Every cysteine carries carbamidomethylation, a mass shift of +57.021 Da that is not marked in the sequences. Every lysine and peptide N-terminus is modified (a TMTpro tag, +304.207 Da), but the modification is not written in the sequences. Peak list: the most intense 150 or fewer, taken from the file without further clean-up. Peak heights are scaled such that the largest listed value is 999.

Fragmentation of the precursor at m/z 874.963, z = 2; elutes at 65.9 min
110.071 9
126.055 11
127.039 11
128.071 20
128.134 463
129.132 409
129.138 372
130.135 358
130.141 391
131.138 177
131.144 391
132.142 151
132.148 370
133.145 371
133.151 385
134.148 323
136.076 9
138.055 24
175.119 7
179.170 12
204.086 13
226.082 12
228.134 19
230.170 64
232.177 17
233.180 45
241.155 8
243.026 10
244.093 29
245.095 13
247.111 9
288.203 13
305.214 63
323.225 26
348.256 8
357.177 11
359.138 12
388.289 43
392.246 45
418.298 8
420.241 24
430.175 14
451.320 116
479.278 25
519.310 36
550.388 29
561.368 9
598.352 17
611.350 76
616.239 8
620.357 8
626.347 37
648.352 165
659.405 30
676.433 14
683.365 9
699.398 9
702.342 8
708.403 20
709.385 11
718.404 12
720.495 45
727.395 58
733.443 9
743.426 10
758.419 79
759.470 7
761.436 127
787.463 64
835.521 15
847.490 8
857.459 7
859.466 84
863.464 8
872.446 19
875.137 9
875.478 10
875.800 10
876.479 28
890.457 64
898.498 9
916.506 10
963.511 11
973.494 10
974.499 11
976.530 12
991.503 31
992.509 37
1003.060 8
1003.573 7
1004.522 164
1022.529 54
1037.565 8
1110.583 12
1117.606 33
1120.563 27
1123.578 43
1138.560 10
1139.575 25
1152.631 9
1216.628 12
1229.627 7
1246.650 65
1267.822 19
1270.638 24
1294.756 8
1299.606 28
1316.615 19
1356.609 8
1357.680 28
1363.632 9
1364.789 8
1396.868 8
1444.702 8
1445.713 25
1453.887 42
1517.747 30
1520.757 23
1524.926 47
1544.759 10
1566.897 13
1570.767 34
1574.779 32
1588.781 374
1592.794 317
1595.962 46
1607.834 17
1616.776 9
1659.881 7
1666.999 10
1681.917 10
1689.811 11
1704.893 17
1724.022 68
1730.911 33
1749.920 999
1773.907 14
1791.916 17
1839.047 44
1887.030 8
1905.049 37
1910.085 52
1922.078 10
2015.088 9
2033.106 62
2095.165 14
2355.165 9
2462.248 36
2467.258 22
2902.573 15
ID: SSFTYTFCK
Est. probability: 99%
Modifications: only the fixed ones
Monoisotopic mass: 1747.9100 Da
Matched intensity: 57%
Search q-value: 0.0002
Source protein: IQ motif and SEC7 domain-containing protein 3 (Iqsec3, Q76M68)
Protein positions: 915-923
Taxon: Rattus norvegicus
Precursor neutral mass: 1747.911 Da
Fragment ions: 128.134 [tag reporter]; 129.132 [tag reporter]; 129.138 [tag reporter]; 130.135 [tag reporter]; 130.141 [tag reporter]; 131.138 [tag reporter]; 131.144 [tag reporter]; 132.142 [tag reporter]; 132.148 [tag reporter]; 133.145 [tag reporter]; 133.151 [tag reporter]; 134.148 [tag reporter]; 136.076 [immonium Y]; 305.214 [cleaved tag]; 392.246 [b_1]; 451.320 [y_1]; 479.278 [b_2]; 598.352 [a_3]; 611.350 [y_2]; 626.347 [b_3]; 699.398 [a_4]; 709.385 [b_4-H2O]; 727.395 [b_4]; 758.419 [y_3]; 859.466 [y_4]; 872.446 [b_5-H2O]; 890.457 [b_5]; 963.511 [a_6]; 973.494 [b_6-H2O]; 974.499 [b_6-H2O 13C]; 991.503 [b_6]; 992.509 [b_6 13C]; 1004.522 [y_5-H2O]; 1022.529 [y_5]; 1120.563 [b_7-H2O]; 1123.578 [y_6]; 1270.638 [y_7]; 1357.680 [y_8]

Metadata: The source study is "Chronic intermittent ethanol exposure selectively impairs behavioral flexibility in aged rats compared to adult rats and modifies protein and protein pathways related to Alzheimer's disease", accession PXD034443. Origin (species): Rattus norvegicus. Enzymatic digestion was performed using trypsin. Instrument | Q Exactive HF.